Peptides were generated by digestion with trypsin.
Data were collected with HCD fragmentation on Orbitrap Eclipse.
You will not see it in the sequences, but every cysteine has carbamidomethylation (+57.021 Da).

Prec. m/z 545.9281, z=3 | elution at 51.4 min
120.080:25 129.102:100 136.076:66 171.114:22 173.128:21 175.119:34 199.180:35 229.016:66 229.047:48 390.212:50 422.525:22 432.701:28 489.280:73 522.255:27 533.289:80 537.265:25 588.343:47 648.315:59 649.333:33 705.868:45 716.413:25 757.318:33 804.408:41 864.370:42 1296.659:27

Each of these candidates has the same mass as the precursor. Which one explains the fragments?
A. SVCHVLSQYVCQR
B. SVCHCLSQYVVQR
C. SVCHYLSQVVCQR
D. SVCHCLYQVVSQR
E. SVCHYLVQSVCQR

D, namely SVCHCLYQVVSQR. b and y ions matched to peaks: 1 for A, 2 for B, 1 for C, 6 for D and 1 for E.

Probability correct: 99%
Peaks accounted for:
mz,ion
136.076,imm Y
175.119,y_1
390.212,y_3
489.280,y_4
588.343,y_5
716.413,y_6
757.318,b_6